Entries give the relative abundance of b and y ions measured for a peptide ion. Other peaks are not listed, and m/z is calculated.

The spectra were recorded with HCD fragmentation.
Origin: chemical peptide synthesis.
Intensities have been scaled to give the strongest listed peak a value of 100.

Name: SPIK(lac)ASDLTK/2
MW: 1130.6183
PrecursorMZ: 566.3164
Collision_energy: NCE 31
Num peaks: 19
147.1128 42 y1
185.0921 66 b2
248.1605 15 y2
285.1683 3 b5²⁺
298.1761 15 b3
361.2445 17 y3
417.7320 4 y7²⁺
474.2740 14 y8²⁺
493.2637 1 b9²⁺
498.2922 20 b4
522.8004 79 y9²⁺
563.3035 15 y5
569.3293 9 b5
634.3406 95 y6
834.4567 100 y7
884.4724 6 b8
947.5408 25 y8
985.5201 2 b9
1044.5935 1 y9

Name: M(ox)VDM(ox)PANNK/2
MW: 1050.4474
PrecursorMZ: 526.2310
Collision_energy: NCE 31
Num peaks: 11
147.1128 20 y1
247.1111 40 b2
261.1557 31 y2
362.1380 29 b3
375.1987 7 y3
446.2358 22 y4
543.2885 100 y5
606.2262 4 b5
690.3239 27 y6
791.3062 5 b7
805.3509 29 y7

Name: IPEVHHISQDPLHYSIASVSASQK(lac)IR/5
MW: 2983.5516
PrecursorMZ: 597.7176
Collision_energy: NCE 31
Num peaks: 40
175.1190 90 y1
211.1441 27 b2
244.6632 7 y3²⁺
288.2030 37 y2
340.1867 12 b3
352.2085 45 y5²⁺
387.7271 15 y6²⁺
411.2383 2 y11³⁺
413.7321 5 b7²⁺
431.2431 5 y7²⁺
439.2551 6 b4
440.2490 4 y12³⁺
457.2481 5 b8²⁺
488.3191 79 y3
524.2933 4 y9²⁺
576.3140 15 b5
578.7909 8 b10²⁺
585.2934 7 b15³⁺
610.3354 1 y16³⁺
616.3777 72 y4
622.9881 10 b16³⁺
646.6671 9 b17³⁺
675.6778 35 b18³⁺
703.4097 100 y5
713.3729 27 b6
752.3888 24 b13²⁺
761.3903 9 b21³⁺
774.4468 45 y6
809.9310 3 y14²⁺
826.4570 5 b7
833.9205 5 b14²⁺
861.4789 34 y7
877.4365 14 b15²⁺
925.4789 8 y24³⁺
933.9785 23 b16²⁺
960.5472 7 y8
969.4971 54 b17²⁺
1013.0131 22 b18²⁺
1156.5746 1 b10
1366.7114 3 b12

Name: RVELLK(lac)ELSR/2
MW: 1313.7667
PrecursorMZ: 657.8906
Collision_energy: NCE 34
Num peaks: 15
175.1190 100 y1
262.1510 20 y2
375.2350 29 y3
385.2194 15 b3
498.3035 11 b4
611.3875 22 b5
704.3937 7 y5
811.5036 18 b6
817.4778 17 y6
930.5618 21 y7
940.5462 47 b7
1053.6302 11 b8
1059.6045 22 y8
1140.6624 16 b9
1158.6729 39 y9

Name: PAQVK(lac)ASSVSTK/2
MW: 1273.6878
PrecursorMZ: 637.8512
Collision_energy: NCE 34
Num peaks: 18
147.1128 42 y1
169.0972 38 b2
248.1605 31 y2
297.1557 100 b3
335.1925 34 y3
396.2242 18 b4
434.2609 8 y4
521.2930 12 y5
553.8062 5 y10²⁺
596.3402 10 b5
608.3250 50 y6
667.3774 6 b6
679.3621 59 y7
754.4094 6 b7
879.4782 77 y8
978.5466 55 y9
1106.6052 19 y10
1177.6423 24 y11

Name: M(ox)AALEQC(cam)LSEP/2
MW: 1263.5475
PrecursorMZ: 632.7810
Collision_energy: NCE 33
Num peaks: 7
116.0706 100 y1
219.0798 34 b2
290.1169 25 b3
403.2010 12 b4
532.2436 30 b5
660.3021 19 b6
933.4169 9 b8

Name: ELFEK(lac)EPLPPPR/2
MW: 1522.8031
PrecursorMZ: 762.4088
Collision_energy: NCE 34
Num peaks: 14
175.1190 51 y1
243.1339 19 b2
272.1717 6 y2
369.2245 13 y3
390.2024 5 b3
466.2773 79 y4
579.3613 5 y5
626.8266 4 b10²⁺
675.3530 4 b11²⁺
676.4141 100 y6
805.4567 31 y7
1005.5728 26 y8
1134.6154 20 y9
1281.6837 16 y10

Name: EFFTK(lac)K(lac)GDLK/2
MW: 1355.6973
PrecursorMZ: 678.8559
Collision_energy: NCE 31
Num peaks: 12
147.1128 100 y1
260.1969 40 y2
277.1183 45 b2
375.2238 28 y3
424.1867 32 b3
432.2453 40 y4
525.2344 6 b4
540.8004 2 y8²⁺
632.3614 67 y5
832.4775 44 y6
933.5251 60 y7
1080.5935 31 y8